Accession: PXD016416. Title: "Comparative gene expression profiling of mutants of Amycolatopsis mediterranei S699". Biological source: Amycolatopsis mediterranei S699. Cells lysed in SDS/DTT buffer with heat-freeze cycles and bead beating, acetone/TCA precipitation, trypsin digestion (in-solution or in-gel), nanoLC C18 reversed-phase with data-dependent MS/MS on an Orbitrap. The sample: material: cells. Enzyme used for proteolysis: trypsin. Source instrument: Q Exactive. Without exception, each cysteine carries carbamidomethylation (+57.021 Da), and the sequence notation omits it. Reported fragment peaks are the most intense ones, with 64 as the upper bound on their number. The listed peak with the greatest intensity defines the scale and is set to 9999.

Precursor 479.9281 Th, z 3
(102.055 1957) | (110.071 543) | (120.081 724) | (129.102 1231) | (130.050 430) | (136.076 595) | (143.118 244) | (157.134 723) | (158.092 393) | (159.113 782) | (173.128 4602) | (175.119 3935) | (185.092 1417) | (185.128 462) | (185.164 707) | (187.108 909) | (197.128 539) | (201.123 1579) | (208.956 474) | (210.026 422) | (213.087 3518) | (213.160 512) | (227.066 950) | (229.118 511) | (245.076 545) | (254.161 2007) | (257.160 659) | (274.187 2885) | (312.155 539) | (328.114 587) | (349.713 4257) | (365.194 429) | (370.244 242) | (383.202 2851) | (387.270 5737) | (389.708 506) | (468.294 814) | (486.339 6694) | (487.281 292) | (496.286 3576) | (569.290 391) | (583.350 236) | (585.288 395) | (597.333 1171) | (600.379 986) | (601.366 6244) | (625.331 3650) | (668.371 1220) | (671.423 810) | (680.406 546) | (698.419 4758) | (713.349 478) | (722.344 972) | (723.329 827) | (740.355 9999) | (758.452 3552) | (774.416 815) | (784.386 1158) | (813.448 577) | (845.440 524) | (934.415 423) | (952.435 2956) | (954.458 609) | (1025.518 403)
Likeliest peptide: RPELEDPDVLVR, probability 0.99
PTMs: none; Molecular formula: C62H104N18O21; Theoretical neutral mass: 1436.7623 Da; Matched intensity: 74%; Bonds covered: 10 of 11; From protein: 5-methyltetrahydropteroyltriglutamate-homocysteine S-methyltransferase (RAM_01990, A0A9R0NQR9); Location: 306-317; Taxon: Amycolatopsis mediterranei; Order not shown by the fragments: R1-P2
Peak assignments:
b6: 740.355
y4: 486.339
y5: 601.366
y3: 387.270
y6: 698.419
y6 2+: 349.713
y1: 175.119
b5: 625.331
b4: 496.286
internal-DP: 213.087
b8: 952.435
y2: 274.187
b3: 383.202
b2: 254.161
Imm-E: 102.055
internal-DP-CO: 185.092
a5: 597.333
b6-H2O: 722.344
internal-ED-H2O: 227.066
b6-NH3: 723.329
a4: 468.294
internal-VL-CO: 185.164
y2-NH3: 257.160
internal-DPD: 328.114
y7: 813.448
y6-H2O: 680.406
internal-ED: 245.076
internal-PDV: 312.155
internal-VL: 213.160
b3-H2O: 365.194
y1-NH3: 158.092
y3-NH3: 370.244
y5-H2O: 583.350